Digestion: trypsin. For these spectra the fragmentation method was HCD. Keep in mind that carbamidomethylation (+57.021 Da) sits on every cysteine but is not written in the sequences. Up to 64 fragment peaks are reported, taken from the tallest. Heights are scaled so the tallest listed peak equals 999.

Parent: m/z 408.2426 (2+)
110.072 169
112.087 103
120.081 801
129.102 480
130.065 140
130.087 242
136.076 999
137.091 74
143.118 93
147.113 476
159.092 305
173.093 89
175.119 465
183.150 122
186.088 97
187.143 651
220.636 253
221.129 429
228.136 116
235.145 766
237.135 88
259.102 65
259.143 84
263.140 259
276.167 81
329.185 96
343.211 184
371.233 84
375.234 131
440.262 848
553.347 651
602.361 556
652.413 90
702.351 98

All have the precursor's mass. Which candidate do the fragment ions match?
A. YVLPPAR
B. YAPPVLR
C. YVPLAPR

Select A (YVLPPAR). A count of matched b and y ions gives 7 for A, 2 for B and 5 for C.

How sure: high, 99%
Peak annotations:
- 136.076: Y immonium
- 440.262: y4
- 235.145: a2
- 553.347: y5
- 175.119: y1
- 263.140: b2
- 220.636: y4²⁺
- 343.211: y3
- 112.087: R-NH3 immonium
- 652.413: y6